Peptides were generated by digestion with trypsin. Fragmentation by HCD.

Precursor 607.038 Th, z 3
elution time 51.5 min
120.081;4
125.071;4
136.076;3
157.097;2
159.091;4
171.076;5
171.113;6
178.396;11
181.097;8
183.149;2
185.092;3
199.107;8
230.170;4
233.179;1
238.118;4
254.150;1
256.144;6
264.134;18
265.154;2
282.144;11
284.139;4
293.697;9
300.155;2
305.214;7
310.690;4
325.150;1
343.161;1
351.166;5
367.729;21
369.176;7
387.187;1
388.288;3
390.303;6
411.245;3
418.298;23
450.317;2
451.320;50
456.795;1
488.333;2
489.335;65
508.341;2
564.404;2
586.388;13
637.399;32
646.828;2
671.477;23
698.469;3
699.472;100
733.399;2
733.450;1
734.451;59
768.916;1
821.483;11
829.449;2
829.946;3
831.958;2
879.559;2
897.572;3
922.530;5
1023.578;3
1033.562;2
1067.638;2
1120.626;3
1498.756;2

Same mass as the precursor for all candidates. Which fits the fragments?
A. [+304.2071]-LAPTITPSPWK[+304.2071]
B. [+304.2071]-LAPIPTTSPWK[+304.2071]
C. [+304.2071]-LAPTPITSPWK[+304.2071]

Answer: B
The b and y ion matches total 9 for A, 14 for B and 11 for C.

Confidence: 0.99
Matched peaks:
699.472 → b4
489.335 → b2
734.451 → y3
451.320 → y1
637.399 → y2
671.477 → a4
418.298 → b1
367.729 → y3²⁺
586.388 → b3
282.144 → internal PTT-H2O
821.483 → y4
181.097 → internal PT-H2O
199.107 → internal PT
305.214 → whole tag
256.144 → internal PW-CO
390.303 → a1
171.113 → internal PT-CO
922.530 → y5
284.139 → internal PW
159.091 → immonium W
310.690 → y2-NH3²⁺
1120.626 → y7
411.245 → y4²⁺
1023.578 → y6
185.092 → internal SP
897.572 → b6
157.097 → internal SP-CO
300.155 → internal PTT
1067.638 → b8-H2O
879.559 → b6-H2O
387.187 → internal PTTS